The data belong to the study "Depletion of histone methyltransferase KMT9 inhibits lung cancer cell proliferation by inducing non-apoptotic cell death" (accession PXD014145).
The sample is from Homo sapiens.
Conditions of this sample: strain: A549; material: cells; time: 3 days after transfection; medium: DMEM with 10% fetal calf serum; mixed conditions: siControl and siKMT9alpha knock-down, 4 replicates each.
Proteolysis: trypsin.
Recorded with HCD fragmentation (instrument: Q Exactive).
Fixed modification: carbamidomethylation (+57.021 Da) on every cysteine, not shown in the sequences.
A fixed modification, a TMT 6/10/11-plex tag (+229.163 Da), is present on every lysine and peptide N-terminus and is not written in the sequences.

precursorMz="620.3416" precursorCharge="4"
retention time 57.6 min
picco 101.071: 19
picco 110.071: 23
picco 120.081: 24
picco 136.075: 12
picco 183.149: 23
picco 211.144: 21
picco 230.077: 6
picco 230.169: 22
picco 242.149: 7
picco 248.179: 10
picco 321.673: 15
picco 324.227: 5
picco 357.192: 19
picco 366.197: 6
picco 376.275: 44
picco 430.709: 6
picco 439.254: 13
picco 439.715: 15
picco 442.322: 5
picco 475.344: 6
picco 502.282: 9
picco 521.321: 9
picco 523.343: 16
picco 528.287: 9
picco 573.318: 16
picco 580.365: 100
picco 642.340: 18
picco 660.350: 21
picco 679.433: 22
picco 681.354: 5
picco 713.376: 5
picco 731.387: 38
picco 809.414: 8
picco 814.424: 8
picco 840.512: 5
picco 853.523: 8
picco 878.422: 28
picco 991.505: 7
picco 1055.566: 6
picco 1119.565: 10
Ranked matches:
  AGGSASAM[+15.9949]LQPLLDNQVGFK, firm, 99%
PTMs: oxidation on M8
Mass error: +0.8 ppm
Intensity explained: 76%
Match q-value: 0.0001
Source protein: Proteasome subunit beta type-1 (PSMB1, P20618)
Taxon: Homo sapiens
Measured neutral mass: 2477.337 Da
Residues the ladder does not order: A1-S4, P11-Q16
Peaks accounted for: imm. Q at 101.071 | imm. F at 120.081 | int PL-CO at 183.149 | int PL at 211.144 | int DN at 230.077 | intact tag at 230.169 | int LQ at 242.149 | int PLL at 324.227 | y1 at 376.275 | int PLLD at 439.254 | b4 at 502.282 | y2 at 523.343 | b5 at 573.318 | y3 at 580.365 | b6-H2O at 642.340 | b6 at 660.350 | y4 at 679.433 | int PLLDNQ at 681.354 | b7-H2O at 713.376 | b7 at 731.387 | b8-CH4SO at 814.424 | b8 at 878.422 | b9 at 991.505 | b10-CH4SO at 1055.566 | b10 at 1119.565